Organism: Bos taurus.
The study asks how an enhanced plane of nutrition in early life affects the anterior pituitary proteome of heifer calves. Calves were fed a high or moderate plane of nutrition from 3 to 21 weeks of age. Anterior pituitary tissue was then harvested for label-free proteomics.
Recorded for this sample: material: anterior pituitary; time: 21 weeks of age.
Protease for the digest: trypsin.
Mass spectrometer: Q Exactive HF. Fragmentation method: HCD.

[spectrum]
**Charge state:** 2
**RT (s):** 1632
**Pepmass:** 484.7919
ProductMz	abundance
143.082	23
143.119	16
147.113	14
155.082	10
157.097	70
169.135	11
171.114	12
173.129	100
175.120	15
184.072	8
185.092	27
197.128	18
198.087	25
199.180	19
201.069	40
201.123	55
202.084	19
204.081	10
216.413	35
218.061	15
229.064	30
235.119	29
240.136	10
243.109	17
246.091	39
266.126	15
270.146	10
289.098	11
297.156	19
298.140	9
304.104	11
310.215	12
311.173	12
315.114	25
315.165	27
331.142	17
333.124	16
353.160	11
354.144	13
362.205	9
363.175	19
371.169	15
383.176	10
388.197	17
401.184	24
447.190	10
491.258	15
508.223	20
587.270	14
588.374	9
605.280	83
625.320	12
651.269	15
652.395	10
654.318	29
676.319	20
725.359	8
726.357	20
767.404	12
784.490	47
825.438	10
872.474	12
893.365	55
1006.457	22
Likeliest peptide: SPPVIITNK - very likely, 90%
Mods: none | Chemical formula: C44H77N11O13 | Calculated mass: 967.5702 Da | Precursor mass error: -1.0 ppm | Species: Bos taurus | Stretches of unproven order: S1-P2, P3-V4, T7-N8
Peak assignments: 157.097: a2+ | 784.490: y7+ | 185.092: b2+ | 147.113: y1+ | 362.205: y3+ | 588.374: y5+